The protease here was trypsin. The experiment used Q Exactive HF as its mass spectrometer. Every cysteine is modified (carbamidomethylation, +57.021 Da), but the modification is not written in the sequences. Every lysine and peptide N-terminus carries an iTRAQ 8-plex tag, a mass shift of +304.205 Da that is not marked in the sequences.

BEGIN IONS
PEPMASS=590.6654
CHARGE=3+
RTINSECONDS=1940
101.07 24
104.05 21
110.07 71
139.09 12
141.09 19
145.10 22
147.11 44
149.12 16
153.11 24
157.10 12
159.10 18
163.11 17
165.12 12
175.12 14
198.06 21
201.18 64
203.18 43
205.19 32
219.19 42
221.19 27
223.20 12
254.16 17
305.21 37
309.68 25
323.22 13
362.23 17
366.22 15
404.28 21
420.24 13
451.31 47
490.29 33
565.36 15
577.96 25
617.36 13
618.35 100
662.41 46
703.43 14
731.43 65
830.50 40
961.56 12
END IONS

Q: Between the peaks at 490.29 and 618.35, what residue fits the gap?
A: Spacing 128.06 -> glutamine (Q), residue mass 128.06.

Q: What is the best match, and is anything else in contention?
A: GQQLVMM(+15.99)PNK
Confidence: 85%
Other candidates: GQQLVM(+15.99)MPNK 10%

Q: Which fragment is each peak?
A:
* 101.07 = Q immonium
* 104.05 = M immonium
* 305.21 = tag ion
* 362.23 = b1
* 451.31 = y1
* 490.29 = b2
* 565.36 = y2
* 618.35 = b3
* 662.41 = y3
* 703.43 = a4
* 731.43 = b4
* 830.50 = b5

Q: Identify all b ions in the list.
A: b1, b2, b3, b4 and b5.